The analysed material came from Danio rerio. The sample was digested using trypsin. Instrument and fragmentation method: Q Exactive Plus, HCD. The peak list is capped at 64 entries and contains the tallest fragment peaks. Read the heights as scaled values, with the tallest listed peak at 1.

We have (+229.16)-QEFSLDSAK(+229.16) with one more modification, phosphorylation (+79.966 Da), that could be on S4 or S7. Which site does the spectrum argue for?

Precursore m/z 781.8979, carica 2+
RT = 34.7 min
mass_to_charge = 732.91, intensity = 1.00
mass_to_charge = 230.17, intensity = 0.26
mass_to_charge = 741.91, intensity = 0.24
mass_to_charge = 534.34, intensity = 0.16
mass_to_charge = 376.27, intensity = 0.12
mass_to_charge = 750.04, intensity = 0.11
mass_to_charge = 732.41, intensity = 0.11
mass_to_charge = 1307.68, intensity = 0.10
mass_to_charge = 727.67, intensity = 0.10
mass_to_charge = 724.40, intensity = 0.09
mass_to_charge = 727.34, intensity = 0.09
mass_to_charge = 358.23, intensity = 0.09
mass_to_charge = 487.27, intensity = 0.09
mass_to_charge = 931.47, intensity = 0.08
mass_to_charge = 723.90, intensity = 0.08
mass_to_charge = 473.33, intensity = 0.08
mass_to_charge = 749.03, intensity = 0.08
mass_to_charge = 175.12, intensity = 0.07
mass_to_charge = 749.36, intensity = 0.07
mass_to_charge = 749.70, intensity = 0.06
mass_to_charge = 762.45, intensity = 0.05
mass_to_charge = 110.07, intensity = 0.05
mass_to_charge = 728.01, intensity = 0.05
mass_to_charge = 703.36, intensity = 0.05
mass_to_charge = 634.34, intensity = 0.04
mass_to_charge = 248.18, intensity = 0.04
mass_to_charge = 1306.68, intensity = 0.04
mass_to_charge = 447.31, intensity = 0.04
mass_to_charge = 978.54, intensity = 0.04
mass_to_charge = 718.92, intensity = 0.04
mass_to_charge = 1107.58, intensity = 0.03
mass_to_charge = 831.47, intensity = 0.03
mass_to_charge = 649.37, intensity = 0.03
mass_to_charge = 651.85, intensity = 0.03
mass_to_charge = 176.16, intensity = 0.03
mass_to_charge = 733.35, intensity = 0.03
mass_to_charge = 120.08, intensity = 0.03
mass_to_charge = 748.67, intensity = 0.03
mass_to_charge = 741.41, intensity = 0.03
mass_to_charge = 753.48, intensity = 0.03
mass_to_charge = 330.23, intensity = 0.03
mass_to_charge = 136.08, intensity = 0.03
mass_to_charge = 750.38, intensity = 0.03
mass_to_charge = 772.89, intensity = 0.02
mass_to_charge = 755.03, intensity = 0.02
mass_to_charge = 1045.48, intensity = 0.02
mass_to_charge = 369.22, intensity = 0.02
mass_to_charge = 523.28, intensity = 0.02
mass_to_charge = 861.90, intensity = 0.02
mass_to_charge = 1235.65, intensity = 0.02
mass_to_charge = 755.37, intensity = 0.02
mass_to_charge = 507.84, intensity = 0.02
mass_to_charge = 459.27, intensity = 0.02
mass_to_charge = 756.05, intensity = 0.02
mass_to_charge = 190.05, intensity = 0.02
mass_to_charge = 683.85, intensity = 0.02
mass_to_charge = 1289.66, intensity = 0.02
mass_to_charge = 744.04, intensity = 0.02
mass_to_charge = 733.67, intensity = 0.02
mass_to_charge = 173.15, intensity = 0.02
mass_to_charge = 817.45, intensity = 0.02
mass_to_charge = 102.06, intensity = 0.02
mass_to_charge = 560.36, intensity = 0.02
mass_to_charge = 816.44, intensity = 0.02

S4 is the site: (+229.16)-QEFS(+79.97)LDSAK(+229.16). The fragment evidence, y(3) at 534.34, y(4) at 649.37 and y(5) at 762.45, agrees with S4 but not with S7.

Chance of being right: 99%
Peak identities: Imm-E = 102.06; Imm-F = 120.08; intact tag = 230.17; a(1) = 330.23; b(1) = 358.23; y(1) = 376.27; y(2) = 447.31; a(2) = 459.27; b(2) = 487.27; y(3) = 534.34; b(3) = 634.34; y(4) = 649.37; b(4)-98 = 703.36; precursor-98^2 = 732.91; y(5) = 762.45; precursor-18^2 = 772.89; b(5)-98 = 816.44; y(6)-98 = 831.47; b(6)-98 = 931.47; y(7)-98 = 978.54; y(8)-98 = 1107.58